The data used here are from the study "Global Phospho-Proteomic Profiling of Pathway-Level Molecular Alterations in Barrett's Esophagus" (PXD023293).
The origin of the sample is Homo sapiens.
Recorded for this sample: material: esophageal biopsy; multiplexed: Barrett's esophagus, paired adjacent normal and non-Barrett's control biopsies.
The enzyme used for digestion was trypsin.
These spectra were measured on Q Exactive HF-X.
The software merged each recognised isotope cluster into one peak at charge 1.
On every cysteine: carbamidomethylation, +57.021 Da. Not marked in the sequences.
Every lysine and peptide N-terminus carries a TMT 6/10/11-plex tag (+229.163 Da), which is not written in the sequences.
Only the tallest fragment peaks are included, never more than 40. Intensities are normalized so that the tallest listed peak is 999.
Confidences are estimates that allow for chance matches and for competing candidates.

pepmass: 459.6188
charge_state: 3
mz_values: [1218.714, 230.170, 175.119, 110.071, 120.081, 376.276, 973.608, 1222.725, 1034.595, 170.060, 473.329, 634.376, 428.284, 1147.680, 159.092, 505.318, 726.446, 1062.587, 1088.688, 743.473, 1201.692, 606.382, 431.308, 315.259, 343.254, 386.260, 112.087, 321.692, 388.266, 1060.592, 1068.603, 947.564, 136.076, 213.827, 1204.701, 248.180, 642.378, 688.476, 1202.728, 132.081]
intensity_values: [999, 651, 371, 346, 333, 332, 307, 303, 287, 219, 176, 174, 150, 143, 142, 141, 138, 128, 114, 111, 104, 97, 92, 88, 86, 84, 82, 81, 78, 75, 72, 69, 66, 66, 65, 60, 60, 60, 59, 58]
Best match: ISGFPKNR 0.85 or LSGFPKNR 0.10
These differ only by I and L, which have the same mass.
Formula: C57[13C]8H107N15[15N]2O15 | Calculated mass: 1375.8342 Da | Precursor error: +0.3 ppm | Explained intensity: 38% | Bonds covered: 5 of 7
Identified fragments for the first candidate:
230.170: tag ion
175.119: y(1)+
120.081: F immonium
1034.595: y(7)+
634.376: b(4)+
726.446: y(4)-NH3+
1088.688: b(6)+
743.473: y(4)+
606.382: a(4)+
315.259: a(1)+
343.254: b(1)+
112.087: R-NH3 immonium
947.564: y(6)+
1202.728: b(7)+